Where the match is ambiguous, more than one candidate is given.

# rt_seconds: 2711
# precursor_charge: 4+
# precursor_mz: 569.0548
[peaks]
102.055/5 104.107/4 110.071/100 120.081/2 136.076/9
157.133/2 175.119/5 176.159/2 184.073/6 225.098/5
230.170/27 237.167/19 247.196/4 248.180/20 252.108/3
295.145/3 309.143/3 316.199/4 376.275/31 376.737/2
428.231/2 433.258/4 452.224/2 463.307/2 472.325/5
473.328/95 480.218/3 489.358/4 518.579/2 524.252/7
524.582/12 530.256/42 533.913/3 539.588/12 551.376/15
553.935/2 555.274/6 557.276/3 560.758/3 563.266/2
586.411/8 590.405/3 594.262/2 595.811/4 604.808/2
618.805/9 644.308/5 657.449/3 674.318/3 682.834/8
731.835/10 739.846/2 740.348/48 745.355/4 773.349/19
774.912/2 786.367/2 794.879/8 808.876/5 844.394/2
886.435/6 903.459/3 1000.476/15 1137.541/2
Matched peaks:
ion	m/z
y1	376.28
y2	473.33
y2(2+)	237.17
y3	586.41
y4	657.45
b2	428.23
b3	557.28
b4	644.31
b5	773.35
b6	886.44
b7	1000.48
b8	1137.54
b9(2+)	618.81
b10(2+)	682.83
b11(2+)	740.35
b12(2+)	808.88
b12(3+)	539.59
b13(2+)	844.39
b13(3+)	563.27
b8-NH3(2+)	560.76
b10-NH3(2+)	674.32
b11-NH3(2+)	731.84
a5	745.36
internal-NH	252.11
internal-HVQD	480.22
immonium E	102.06
immonium H	110.07
cleaved tag	230.17
Assignment: [TMT6plex]-Q[Ammonia-loss]SESEINHVQDHALPK[TMT6plex]
How sure: 0.70
Precursor neutral mass: 2272.190 Da

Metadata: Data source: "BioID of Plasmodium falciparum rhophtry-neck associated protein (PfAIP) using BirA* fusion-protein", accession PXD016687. Source organism: Plasmodium falciparum. The study characterises the rhoptry protein ARO and its interacting protein AIP in Plasmodium falciparum and their role in red blood cell invasion. Proximity biotinylation (DiQ-BioID) was used: parasites expressing PfAIP-2xFKBP-GFP and a mCherry-FRB-BirA* ligase were split into rapalog-treated and untreated cultures, biotinylated proteins were enriched and compared by TMT labelling. Conditions of this sample: material: schizont-infected erythrocytes; genotype: PfAIP-2xFKBP-GFP with mCherry-FRB-BirA* ligase; extract: streptavidin enrichment of biotinylated proteins; method: TMT labelling, nanoLC-MS/MS Q Exactive Plus, positive DDA; mixed samples: rapalog-treated and untreated. For digestion, trypsin was used.